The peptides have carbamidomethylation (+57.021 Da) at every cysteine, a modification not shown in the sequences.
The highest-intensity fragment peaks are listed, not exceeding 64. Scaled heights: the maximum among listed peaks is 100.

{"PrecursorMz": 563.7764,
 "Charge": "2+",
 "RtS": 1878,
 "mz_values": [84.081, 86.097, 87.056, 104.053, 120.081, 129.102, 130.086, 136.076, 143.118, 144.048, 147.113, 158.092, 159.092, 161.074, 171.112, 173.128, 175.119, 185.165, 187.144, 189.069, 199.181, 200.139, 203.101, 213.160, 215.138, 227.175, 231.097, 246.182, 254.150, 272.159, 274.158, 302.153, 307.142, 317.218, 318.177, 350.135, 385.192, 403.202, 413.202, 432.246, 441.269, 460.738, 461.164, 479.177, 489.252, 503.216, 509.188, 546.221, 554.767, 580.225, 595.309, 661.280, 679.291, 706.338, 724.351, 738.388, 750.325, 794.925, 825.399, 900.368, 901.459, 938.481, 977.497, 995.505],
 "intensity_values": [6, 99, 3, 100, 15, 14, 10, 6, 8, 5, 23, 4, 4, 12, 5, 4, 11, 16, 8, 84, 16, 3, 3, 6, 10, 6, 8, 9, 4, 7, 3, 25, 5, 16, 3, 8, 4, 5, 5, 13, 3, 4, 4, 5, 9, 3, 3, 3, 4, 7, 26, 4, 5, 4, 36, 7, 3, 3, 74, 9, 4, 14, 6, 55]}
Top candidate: MGLTEYDAVK - confident, 99%
Modified residues: none
Calculated monoisotopic mass: 1125.5376 Da
Bond coverage: 9 of 9
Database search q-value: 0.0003
Source protein: arginine kinase (PSYICH_LOCUS4145, A0A9P0CNS8)
Residues: 331-340
Organism: Psylliodes chrysocephalus
Order taken from the database: none
Ions assigned: 84.081 imm K-NH3; 86.097 imm L/I; 104.053 imm M; 129.102 y1-H2O; 130.086 y1-NH3; 136.076 imm Y; 143.118 internal GL-CO; 147.113 y1; 161.074 a2; 171.112 internal GL; 187.144 internal LT-CO; 189.069 b2; 203.101 internal TE-CO; 215.138 internal LT; 231.097 internal TE; 246.182 y2; 254.150 internal GLT-H2O; 272.159 internal GLT; 274.158 a3; 302.153 b3; 317.218 y3; 350.135 internal YDA; 385.192 b4-H2O; 403.202 b4; 413.202 y7^2+; 432.246 y4; 460.738 y8-H2O^2+; 479.177 internal EYDA; 489.252 y9-H2O^2+; 509.188 internal TEYD; 554.767 parent-H2O^2+; 595.309 y5; 706.338 y6-H2O; 724.351 y6; 825.399 y7; 938.481 y8; 977.497 y9-H2O; 995.505 y9

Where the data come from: The sample derives from Psylliodes chrysocephalus. Experimental condition: material: whole body, adult females (pool of 4). Peptides were produced with trypsin as the protease. Note that the data were acquired on Q Exactive with HCD fragmentation.